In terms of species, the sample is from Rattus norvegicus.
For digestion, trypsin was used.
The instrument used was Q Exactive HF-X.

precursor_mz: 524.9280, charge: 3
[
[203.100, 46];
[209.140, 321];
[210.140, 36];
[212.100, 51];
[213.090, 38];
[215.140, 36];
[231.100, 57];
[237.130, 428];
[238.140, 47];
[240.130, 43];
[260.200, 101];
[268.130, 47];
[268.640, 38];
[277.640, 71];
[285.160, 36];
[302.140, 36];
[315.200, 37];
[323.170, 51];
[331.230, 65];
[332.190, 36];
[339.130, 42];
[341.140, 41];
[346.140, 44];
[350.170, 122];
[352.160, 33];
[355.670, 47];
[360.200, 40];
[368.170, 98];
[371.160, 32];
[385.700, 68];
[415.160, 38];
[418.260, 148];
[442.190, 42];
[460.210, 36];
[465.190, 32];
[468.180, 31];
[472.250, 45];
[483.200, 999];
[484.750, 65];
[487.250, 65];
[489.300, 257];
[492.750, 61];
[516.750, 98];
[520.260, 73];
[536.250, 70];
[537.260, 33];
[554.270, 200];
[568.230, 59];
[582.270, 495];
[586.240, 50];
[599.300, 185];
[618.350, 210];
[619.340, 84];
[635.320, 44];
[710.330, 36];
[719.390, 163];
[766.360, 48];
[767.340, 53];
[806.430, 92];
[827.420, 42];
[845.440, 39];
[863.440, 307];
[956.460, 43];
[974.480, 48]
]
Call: HVMDVQGSTEASAIK 99%
Mass error: +0.5 ppm
Bond coverage: 12 of 14
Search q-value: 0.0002
Species: Rattus norvegicus
Order taken from the database: H1-V2, I14-K15
What each peak is: a2 = 209.140; b2 = 237.130; y2 = 260.200; y3 = 331.230; VMD internal = 346.140; b3-H2O = 350.170; b6^2 = 355.670; y7^2 = 360.200; b3 = 368.170; y4 = 418.260; b4-H2O = 465.190; b4 = 483.200; y10-H2O^2 = 487.250; y5 = 489.300; a5 = 554.270; b5 = 582.270; y6 = 618.350; b6 = 710.330; y7 = 719.390; b7 = 767.340; y8 = 806.430; y9-H2O = 845.440; y9 = 863.440; y10-NH3 = 974.480